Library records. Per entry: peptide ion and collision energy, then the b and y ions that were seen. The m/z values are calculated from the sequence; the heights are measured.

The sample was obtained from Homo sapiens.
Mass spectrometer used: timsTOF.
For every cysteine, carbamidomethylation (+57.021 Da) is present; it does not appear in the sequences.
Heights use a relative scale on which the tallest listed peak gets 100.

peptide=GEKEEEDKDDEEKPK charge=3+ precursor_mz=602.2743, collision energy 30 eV
372.261 Th / 52 y3+
444.209 Th / 84 b4+
494.751 Th / 100 y8++
501.303 Th / 22 y4+
588.239 Th / 91 b10++
630.346 Th / 68 y5+
652.760 Th / 83 b11++
745.828 Th / 71 y12++
860.400 Th / 75 y7+
988.495 Th / 88 y8+

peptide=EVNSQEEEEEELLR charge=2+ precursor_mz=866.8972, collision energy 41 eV
343.161 Th / 72 b3+
430.193 Th / 68 b4+
558.252 Th / 62 b5+
659.372 Th / 48 y5+
687.294 Th / 95 b6+
788.415 Th / 100 y6+
816.337 Th / 69 b7+
917.457 Th / 53 y7+
945.380 Th / 71 b8+
1046.500 Th / 36 y8+
1074.422 Th / 62 b9+
1175.543 Th / 35 y9+
1303.601 Th / 50 y10+

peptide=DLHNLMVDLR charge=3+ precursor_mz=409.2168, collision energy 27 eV
288.203 Th / 77 y2+
366.177 Th / 43 b3+
403.230 Th / 17 y3+
480.220 Th / 38 b4+
502.298 Th / 46 y4+
555.808 Th / 100 y9++
593.304 Th / 57 b5+
633.339 Th / 43 y5+
724.345 Th / 43 b6+
860.466 Th / 40 y7+

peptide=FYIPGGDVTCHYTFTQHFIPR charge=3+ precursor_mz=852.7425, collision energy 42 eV
311.139 Th / 59 b2+
424.223 Th / 47 b3+
532.324 Th / 39 y4+
669.383 Th / 34 y5+
723.867 Th / 47 y11++
854.407 Th / 24 y13++
898.489 Th / 39 y7+
961.454 Th / 30 y15++
1018.476 Th / 38 y17++
1045.558 Th / 36 y8+
1067.002 Th / 100 y18++
1110.492 Th / 62 b10+
1123.544 Th / 33 y19++
1205.076 Th / 27 y20++

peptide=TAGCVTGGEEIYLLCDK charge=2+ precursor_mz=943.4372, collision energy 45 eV
422.170 Th / 66 y3+
489.213 Th / 80 b5+
535.254 Th / 100 y4+
590.260 Th / 59 b6+
648.339 Th / 51 y5+
811.402 Th / 84 y6+
924.486 Th / 55 y7+
1053.529 Th / 35 y8+
1239.593 Th / 69 y10+
1296.614 Th / 34 y11+
1397.662 Th / 25 y12+